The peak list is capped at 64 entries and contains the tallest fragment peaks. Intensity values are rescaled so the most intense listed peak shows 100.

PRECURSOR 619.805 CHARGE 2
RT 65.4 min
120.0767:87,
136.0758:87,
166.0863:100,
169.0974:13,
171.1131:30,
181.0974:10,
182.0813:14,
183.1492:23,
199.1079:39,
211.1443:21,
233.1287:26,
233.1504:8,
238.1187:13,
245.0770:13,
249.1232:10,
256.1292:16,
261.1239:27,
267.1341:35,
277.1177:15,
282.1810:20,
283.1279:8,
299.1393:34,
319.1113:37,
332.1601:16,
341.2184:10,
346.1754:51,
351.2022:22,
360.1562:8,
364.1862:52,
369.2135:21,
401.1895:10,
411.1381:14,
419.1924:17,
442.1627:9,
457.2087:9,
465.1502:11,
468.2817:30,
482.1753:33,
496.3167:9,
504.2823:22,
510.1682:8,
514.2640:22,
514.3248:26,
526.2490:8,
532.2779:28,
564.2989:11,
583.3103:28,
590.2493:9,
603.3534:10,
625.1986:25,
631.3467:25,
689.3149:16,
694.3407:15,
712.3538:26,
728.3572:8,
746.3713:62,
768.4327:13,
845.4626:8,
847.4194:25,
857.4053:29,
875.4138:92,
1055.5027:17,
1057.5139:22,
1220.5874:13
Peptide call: YPASIVDEPTF, probability 98%
Modifications: none
Formula: C58H83N11O19
Matched intensity: 65%
Cleavages seen: 9 of 10
Measured neutral mass: 1237.595 Da
Peak labels:
- 136.0758: Imm-Y
- 166.0863: y1
- 169.0974: internal-PA
- 171.1131: internal-PT-CO
- 181.0974: internal-PT-H2O
- 199.1079: internal-PT
- 233.1287: a2
- 238.1187: internal-PAS-H2O
- 245.0770: internal-DE
- 249.1232: y2-H2O
- 256.1292: internal-PAS
- 261.1239: b2
- 267.1341: y2
- 332.1601: b3
- 346.1754: y3-H2O
- 364.1862: y3
- 369.2135: internal-PASI
- 419.1924: b4
- 468.2817: internal-PASIV
- 504.2823: a5
- 514.2640: b5-H2O
- 532.2779: b5
- 583.3103: internal-PASIVD
- 590.2493: y5-H2O
- 603.3534: a6
- 631.3467: b6
- 689.3149: y6-H2O
- 728.3572: b7-H2O
- 746.3713: b7
- 847.4194: a8
- 857.4053: b8-H2O
- 875.4138: b8
- 1055.5027: b10-H2O
- 1057.5139: y10-H2O

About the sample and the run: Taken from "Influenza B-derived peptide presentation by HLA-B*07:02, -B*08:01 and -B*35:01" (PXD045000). Origin (species): Homo sapiens. The study identifies influenza B virus peptides presented by HLA-B*07:02, -B*08:01 and -B*35:01, using C1R B-lymphoblastoid cells transfected with each allele, infected with influenza B or left uninfected, and profiling HLA class I immunopeptidomes. This deposit holds the uninfected C1R.B*07:02 and C1R.B*35:01 samples, each split into 9 peptide fraction pools. Experimental condition: strain: C1R.B*35:01; material: B-lymphoblastoid cells; genotype: transfected with HLA-B*35:01; treatment: uninfected; extract: HLA class I peptides immunopurified with W6/32 antibody; fraction: pool 3. Undigested sample; no protease applied. Instrument used: Q Exactive.